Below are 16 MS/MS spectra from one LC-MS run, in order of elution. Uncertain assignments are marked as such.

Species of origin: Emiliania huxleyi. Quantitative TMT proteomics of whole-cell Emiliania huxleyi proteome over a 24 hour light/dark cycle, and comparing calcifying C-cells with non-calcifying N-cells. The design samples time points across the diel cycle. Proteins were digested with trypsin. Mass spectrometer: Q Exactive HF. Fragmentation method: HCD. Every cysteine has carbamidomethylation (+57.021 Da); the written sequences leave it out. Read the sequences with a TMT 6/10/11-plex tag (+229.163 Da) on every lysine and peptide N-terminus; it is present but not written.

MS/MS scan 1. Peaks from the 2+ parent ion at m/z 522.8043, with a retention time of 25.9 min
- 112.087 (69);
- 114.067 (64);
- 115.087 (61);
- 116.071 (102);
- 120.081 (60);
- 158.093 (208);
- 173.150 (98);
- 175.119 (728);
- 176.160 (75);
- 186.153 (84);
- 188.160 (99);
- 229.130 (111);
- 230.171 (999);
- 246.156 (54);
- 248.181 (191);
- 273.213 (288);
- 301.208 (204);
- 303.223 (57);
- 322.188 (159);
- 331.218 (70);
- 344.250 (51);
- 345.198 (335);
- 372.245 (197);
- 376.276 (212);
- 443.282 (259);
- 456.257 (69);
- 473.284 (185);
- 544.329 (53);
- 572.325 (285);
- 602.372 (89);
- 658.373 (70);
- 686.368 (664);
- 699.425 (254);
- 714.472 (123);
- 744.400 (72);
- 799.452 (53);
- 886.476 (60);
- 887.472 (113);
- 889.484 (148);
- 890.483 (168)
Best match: AAAENIAR, probability 0.95
Peak labels:
230.171: tag ion
175.119: y1
686.368: b5
273.213: a1
572.325: b4
443.282: b3
158.093: y1-17
301.208: b1
372.245: b2
473.284: y4
229.130: y2-17
744.400: y7
658.373: a5
112.087: Imm-R-17
456.257: y4-17
246.156: y2
544.329: a4
799.452: b6
344.250: a2

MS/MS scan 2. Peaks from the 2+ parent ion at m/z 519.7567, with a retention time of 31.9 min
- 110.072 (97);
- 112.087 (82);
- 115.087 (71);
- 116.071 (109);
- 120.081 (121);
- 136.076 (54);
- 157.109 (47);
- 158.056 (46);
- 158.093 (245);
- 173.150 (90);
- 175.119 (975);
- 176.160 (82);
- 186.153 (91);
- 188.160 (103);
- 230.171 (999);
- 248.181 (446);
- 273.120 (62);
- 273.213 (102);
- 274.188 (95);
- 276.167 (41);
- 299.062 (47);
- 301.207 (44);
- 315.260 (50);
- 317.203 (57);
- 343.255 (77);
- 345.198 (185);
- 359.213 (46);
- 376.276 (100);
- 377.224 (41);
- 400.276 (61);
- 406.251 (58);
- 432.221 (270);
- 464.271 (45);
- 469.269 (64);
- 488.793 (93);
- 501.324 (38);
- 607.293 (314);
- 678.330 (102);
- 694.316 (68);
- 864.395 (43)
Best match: DFDAADR, probability 0.55
Peak labels:
230.171: tag ion
175.119: y1
607.293: b3
432.221: y4
158.093: y1-17
345.198: b1
120.081: Imm-F
678.330: b4
112.087: Imm-R-17
694.316: y6
273.120: y2-17
317.203: a1
157.109: y1-18
464.271: a2
864.395: b6

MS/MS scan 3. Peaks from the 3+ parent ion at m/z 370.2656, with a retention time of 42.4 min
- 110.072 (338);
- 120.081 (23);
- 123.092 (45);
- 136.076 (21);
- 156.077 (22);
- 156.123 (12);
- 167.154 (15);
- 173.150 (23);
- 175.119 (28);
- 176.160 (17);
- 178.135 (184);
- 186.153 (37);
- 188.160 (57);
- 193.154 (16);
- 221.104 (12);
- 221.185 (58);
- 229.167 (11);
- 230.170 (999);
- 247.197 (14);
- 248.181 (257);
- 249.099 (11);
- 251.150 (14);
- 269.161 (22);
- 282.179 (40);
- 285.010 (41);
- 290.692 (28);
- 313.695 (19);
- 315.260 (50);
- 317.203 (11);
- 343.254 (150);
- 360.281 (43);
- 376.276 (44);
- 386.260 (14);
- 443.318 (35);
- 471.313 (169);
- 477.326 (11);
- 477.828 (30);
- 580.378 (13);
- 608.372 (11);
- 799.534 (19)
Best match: unassigned

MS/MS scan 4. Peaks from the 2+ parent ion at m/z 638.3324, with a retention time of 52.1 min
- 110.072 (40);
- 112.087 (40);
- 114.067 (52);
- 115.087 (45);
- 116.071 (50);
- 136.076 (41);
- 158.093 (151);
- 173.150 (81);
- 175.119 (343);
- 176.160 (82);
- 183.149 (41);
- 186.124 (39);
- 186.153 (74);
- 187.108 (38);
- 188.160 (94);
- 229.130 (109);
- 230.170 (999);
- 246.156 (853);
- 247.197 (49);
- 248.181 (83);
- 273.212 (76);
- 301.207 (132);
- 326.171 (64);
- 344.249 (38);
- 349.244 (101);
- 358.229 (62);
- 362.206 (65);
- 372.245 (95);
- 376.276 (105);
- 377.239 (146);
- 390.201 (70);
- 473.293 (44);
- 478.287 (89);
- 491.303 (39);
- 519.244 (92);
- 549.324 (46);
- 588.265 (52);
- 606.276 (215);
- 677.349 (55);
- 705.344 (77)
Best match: CESVPLDAR, probability 0.90
Peak labels:
230.170: tag ion
246.156: y2
175.119: y1
606.276: b3
158.093: y1-17
229.130: y2-17
519.244: b2
705.344: b4
390.201: b1
362.206: a1
326.171: internal-PLD
677.349: a4
588.265: b3-18
112.087: Imm-R-17
187.108: internal-SV

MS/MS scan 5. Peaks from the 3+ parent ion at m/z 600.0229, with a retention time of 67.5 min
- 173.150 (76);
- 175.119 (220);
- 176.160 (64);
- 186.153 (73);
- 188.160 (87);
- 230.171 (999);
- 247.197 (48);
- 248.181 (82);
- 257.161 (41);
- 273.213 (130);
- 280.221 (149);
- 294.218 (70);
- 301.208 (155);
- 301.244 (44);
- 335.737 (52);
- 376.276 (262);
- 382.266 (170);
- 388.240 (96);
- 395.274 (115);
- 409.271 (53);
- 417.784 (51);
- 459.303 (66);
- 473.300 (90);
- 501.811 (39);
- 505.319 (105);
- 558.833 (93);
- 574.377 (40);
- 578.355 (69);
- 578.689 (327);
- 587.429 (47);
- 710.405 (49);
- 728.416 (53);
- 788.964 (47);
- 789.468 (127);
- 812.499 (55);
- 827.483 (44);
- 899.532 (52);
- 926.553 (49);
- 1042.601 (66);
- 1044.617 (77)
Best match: KM(ox)FQGGGIEK, probability 0.70
Peak labels:
230.171: tag ion
578.689: precursor-64(3+)
376.276: y1
789.468: y6
505.319: y2
294.218: b1(2+)
587.429: b1
Probably mixed in: ASPGVSVVVR (2+, m/z 600.37): y1 175.119, b2 388.240, b6 728.416, y8 812.499, b7 827.483, y9 899.532, b8 926.553

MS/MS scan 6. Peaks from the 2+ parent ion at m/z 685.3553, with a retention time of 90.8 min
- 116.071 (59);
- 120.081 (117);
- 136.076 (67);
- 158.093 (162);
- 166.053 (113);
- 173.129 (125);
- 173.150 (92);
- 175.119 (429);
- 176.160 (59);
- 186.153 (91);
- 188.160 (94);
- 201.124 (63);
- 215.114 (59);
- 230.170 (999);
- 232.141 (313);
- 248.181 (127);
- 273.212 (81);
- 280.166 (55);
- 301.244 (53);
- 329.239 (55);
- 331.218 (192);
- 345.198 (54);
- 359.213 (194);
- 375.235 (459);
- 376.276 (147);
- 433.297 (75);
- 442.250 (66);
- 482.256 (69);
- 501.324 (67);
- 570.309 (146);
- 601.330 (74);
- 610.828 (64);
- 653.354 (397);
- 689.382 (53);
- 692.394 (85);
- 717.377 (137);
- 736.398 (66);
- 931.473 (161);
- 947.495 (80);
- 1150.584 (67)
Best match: EM(ox)QFVDSIR, probability 0.55
Peak labels:
230.170: tag ion
375.235: y3
175.119: y1
653.354: precursor-64(2+)
359.213: b1
331.218: a1
158.093: y1-17
931.473: b6-64
570.309: b3-64
717.377: b4-64
120.081: Imm-F
947.495: y8-64
442.250: b2-64
736.398: y6

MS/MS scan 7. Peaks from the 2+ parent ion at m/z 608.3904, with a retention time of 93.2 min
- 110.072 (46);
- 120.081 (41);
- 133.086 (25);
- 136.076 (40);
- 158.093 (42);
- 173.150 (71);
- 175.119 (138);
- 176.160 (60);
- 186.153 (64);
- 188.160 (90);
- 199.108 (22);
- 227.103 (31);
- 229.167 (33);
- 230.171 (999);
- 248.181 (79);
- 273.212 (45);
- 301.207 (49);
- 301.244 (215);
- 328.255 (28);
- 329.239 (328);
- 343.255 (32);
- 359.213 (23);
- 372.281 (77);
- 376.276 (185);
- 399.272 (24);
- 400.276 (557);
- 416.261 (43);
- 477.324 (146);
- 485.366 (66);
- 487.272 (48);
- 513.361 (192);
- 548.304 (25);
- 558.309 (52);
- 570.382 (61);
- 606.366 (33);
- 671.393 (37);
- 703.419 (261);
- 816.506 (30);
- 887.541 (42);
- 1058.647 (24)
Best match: VAITEPK, probability 0.25; alternatively VIAPTEK, probability 0.05
More than one peptide fits the precursor and some of the fragments.
Peak labels (first sequence):
230.171: tag ion
400.276: b2
329.239: b1
703.419: y4
301.244: a1
513.361: b3
376.276: y1
372.281: a2
485.366: a3
887.541: y6
227.103: internal-EP
816.506: y5
199.108: internal-EP-28

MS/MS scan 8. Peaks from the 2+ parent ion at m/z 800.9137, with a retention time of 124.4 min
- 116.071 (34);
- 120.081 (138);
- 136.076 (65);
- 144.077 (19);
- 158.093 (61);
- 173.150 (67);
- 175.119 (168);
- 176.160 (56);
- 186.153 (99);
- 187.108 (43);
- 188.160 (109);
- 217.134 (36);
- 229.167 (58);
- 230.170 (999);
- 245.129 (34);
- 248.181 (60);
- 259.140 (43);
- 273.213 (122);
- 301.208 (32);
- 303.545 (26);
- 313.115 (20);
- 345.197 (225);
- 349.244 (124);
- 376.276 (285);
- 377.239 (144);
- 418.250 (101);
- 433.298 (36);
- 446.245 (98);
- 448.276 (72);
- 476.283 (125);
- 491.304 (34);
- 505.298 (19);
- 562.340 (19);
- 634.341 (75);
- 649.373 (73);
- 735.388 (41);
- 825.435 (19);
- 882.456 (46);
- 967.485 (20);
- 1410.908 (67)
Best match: FAGETFNESITR, probability 0.98
Peak labels:
230.170: tag ion
175.119: y1
377.239: b1
120.081: Imm-F
476.283: y4
349.244: a1
634.341: b4
448.276: b2
158.093: y1-17
882.456: b6
259.140: y2-17
735.388: b5
967.485: y8
505.298: b3

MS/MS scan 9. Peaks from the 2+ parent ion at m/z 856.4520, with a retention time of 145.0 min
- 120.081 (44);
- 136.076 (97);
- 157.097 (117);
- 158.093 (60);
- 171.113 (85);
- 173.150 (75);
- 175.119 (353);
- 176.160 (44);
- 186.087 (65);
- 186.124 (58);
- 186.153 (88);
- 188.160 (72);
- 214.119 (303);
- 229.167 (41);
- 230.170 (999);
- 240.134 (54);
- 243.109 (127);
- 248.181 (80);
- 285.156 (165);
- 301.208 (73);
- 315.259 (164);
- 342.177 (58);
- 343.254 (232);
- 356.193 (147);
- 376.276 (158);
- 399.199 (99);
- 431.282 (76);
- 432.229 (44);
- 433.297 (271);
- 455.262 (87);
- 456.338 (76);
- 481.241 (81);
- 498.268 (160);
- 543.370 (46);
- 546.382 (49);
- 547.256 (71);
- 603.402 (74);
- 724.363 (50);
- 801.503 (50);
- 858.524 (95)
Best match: LISCVGESGLYER, probability 0.70
Peak labels:
230.170: tag ion
175.119: y1
343.254: b1
315.259: a1
136.076: Imm-Y
456.338: b2
158.093: y1-17
724.363: y6
543.370: b3

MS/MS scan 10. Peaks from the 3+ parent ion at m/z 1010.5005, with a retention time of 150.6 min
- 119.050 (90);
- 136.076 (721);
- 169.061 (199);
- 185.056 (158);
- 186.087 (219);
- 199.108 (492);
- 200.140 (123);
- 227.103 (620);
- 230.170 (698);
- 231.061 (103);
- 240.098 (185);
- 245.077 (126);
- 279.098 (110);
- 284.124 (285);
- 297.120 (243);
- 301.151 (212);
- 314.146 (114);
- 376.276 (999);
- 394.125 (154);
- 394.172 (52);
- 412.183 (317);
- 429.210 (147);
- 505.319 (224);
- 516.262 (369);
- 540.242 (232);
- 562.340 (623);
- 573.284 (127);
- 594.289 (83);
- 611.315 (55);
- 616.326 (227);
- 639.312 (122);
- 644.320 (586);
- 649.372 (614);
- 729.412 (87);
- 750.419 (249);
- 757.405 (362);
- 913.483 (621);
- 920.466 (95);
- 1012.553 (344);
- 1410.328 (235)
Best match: no reliable match

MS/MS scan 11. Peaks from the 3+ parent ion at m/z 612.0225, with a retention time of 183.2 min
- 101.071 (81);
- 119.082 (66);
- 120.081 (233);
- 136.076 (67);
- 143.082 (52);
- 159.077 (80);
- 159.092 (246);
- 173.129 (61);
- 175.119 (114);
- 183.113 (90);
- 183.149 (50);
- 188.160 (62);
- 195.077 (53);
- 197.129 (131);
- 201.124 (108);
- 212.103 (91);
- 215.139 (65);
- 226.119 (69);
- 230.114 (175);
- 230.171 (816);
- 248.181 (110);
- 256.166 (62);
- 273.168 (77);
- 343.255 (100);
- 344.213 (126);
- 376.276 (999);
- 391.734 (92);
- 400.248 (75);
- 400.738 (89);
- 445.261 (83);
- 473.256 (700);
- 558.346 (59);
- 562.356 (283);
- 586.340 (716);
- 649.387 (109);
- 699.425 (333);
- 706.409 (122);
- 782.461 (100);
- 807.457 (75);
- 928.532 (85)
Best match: unassigned

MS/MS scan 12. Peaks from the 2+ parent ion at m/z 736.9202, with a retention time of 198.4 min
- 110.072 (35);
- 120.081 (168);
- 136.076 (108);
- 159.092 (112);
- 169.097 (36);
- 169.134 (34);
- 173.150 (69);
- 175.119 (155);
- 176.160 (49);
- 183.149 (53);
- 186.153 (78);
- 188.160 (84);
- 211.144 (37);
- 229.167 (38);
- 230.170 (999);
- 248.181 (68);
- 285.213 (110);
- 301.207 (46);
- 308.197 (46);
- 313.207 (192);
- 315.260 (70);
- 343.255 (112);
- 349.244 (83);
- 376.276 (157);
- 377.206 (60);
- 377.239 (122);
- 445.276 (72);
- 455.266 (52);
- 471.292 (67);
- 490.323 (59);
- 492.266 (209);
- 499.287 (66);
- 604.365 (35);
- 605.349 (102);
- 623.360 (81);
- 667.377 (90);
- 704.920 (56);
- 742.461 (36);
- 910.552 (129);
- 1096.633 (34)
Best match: M(ox)WPAPPLFIR, probability 0.75
Peak labels:
230.170: tag ion
120.081: Imm-F
175.119: y1
910.552: y8
159.092: Imm-W
667.377: b4-64
499.287: b2-64
377.206: b1
704.920: precursor-64(2+)
742.461: y6
1096.633: y9

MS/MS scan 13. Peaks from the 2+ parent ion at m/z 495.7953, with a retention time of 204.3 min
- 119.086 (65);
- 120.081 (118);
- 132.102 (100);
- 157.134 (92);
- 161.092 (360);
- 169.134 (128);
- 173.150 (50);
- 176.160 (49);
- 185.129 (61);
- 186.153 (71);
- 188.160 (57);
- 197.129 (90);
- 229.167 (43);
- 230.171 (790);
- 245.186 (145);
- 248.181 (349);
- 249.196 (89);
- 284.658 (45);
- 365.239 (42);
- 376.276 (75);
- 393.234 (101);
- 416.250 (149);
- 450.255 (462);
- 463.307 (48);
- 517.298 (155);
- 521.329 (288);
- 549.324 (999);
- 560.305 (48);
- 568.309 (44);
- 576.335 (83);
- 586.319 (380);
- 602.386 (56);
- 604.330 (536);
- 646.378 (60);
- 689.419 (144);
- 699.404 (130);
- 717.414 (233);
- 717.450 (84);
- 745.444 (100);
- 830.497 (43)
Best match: WTSLLAA, probability 0.70
Peak labels:
230.171: tag ion
604.330: b3
586.319: b3-18
161.092: y2
717.414: b4
517.298: b2
416.250: b1
689.419: a4
699.404: b4-18
576.335: a3
830.497: b5

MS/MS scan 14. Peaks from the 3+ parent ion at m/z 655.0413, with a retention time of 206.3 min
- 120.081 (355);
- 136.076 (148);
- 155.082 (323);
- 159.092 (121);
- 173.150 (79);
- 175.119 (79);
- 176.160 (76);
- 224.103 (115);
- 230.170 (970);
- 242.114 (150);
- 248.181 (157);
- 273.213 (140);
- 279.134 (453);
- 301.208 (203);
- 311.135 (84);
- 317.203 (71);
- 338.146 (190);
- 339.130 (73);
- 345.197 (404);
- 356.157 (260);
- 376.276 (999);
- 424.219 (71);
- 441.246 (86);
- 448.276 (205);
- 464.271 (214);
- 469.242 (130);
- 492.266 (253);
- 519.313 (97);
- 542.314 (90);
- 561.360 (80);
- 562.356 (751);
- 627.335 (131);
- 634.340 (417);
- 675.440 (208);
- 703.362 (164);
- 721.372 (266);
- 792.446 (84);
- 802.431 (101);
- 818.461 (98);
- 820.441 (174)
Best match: AFADSVPGSNLLWK, probability 0.99
Peak labels:
376.276: y1
230.170: tag ion
562.356: y2
634.340: b4
120.081: Imm-F
155.082: internal-PG
721.372: b5
356.157: internal-PGSN
675.440: y3
448.276: b2
301.208: b1
820.441: b6
703.362: b5-18
242.114: internal-PGS
273.213: a1
469.242: internal-PGSNL
159.092: Imm-W
224.103: internal-PGS-18
802.431: b6-18
519.313: b3
792.446: a6

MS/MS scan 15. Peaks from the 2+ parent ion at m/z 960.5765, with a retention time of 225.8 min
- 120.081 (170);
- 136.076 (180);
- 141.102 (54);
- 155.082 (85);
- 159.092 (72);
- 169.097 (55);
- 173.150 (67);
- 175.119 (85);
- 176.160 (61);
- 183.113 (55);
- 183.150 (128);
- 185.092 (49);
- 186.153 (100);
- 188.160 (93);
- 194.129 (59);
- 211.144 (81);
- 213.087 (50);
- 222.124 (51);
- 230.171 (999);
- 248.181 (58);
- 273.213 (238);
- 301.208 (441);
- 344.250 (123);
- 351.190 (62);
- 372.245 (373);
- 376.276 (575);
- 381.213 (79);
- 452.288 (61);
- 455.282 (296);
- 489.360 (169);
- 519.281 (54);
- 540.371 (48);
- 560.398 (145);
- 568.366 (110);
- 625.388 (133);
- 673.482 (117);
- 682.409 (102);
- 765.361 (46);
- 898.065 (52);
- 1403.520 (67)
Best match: no reliable match

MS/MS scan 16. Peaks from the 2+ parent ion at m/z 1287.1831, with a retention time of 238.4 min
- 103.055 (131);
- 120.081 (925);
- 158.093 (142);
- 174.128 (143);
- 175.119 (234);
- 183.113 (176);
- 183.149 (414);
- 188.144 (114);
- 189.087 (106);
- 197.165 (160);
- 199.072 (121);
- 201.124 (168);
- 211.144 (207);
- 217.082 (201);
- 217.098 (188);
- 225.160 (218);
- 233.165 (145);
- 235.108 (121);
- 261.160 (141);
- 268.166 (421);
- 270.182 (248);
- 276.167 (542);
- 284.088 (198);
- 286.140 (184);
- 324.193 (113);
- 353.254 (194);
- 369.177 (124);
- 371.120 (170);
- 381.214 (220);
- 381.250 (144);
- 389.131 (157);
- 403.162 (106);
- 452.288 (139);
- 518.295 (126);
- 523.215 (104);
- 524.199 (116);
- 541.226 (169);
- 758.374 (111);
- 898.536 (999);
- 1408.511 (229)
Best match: unidentified